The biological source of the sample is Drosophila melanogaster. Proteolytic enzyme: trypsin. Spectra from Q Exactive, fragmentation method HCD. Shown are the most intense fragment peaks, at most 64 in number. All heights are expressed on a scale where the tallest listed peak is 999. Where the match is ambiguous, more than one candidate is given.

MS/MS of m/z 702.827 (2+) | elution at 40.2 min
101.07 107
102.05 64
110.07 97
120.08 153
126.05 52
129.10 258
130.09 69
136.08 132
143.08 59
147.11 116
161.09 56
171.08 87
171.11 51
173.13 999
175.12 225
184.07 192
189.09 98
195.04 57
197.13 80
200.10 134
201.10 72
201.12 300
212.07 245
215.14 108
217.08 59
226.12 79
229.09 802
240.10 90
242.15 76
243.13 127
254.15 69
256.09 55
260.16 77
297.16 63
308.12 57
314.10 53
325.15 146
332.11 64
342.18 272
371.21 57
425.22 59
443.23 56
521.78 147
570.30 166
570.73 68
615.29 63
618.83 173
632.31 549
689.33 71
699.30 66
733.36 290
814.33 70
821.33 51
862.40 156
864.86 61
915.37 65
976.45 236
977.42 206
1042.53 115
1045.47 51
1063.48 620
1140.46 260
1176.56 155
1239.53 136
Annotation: {"175.12": "y1", "632.31": "y5", "733.36": "y6", "862.40": "y7", "976.45": "y8", "1063.48": "y9", "1176.56": "y10", "229.09": "b2", "342.18": "b3", "615.29": "y5-NH3", "1045.47": "y9-H2O", "212.07": "b2-NH3", "325.15": "b3-NH3", "201.10": "a2", "102.05": "imm. E"}
Sequence: NNLSNETPSSWR [0.99]
Modified residues: none
Intensity explained: 40%
Bond coverage: 7 of 11
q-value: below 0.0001
Neutral mass: 1403.639 Da
Residues whose order the peaks leave open: P8-W11